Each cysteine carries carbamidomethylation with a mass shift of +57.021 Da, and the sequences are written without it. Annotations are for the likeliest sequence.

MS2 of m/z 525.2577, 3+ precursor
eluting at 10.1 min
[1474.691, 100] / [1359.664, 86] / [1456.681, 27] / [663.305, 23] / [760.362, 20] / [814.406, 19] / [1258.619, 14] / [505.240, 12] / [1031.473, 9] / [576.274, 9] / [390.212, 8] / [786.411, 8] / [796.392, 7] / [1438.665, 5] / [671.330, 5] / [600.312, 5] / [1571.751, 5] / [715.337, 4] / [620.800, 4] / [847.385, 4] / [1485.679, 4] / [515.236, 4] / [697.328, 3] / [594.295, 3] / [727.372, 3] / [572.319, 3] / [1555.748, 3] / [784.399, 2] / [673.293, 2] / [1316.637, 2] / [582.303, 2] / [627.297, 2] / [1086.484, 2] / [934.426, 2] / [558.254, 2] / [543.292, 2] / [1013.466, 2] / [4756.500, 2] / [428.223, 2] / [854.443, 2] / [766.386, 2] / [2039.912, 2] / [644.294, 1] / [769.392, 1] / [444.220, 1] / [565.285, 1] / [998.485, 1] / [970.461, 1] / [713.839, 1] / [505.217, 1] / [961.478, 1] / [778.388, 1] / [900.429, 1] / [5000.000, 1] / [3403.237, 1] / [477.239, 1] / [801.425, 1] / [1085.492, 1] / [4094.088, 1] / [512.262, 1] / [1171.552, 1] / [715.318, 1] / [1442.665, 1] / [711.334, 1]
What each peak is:
390.21	y3
428.22	int(RPSS)
444.22	int(DTAR)
505.24	y4
543.29	b5
558.25	y5-18
576.27	y5
594.30	y11^2
620.80	y12-18^2
663.31	y6
671.33	y13-18^2
727.37	b7
760.36	y7
786.41	a8
796.39	b8-18
814.41	b8
847.39	y8
934.43	y9
998.49	b10
1013.47	y10-18
1031.47	y10
1258.62	y12
1359.66	y13
1456.68	y14-18
1474.69	y14
Hits:
* VDTARPSSPSADQSR (99%)
PTMs: none | Chemical formula: C62H104N22O26 | Monoisotopic mass: 1572.7492 Da | Intensity explained: 83% | Cleavages seen: 12 of 14 | Order not fixed by the main ion series: Q13-R15

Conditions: Taxon: Adineta vaga. Proteins were digested with trypsin. The experiment used timsTOF Pro as its mass spectrometer.